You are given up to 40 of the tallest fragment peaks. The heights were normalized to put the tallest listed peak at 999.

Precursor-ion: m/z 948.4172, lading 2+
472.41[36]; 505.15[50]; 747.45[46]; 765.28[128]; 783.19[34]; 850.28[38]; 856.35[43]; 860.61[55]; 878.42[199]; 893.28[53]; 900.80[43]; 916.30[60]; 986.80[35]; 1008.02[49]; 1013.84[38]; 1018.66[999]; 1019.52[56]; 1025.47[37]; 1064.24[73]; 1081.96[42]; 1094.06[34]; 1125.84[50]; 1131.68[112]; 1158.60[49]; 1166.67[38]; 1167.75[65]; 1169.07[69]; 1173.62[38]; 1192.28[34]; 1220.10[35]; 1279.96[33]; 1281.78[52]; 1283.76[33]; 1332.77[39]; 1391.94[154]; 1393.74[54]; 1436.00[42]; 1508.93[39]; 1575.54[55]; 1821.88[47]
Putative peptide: (+27.99)-SC(+57.02)DNPYIPNGDYSPLR
P(correct): 0.40
Other contenders: -
Observed mass: 1894.820 Da
Peaks accounted for: {"y4": 472.41, "b4": 505.15, "b6-H2O": 747.45, "b6": 765.28, "a7": 850.28, "b7": 878.42, "y9": 1018.66, "y9 iso1": 1019.52, "y10": 1131.68, "y12": 1391.94}

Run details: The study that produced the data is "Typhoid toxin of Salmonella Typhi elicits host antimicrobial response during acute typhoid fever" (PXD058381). The biological source of the sample is Homo sapiens. Experimental condition: material: blood plasma, immunodepleted of 14 abundant proteins. Cleavage enzyme: trypsin. The instrument in this experiment was LTQ Orbitrap Elite; ions were fragmented by CID. Fragments were measured at unit resolution, so match them within 0.5 m/z.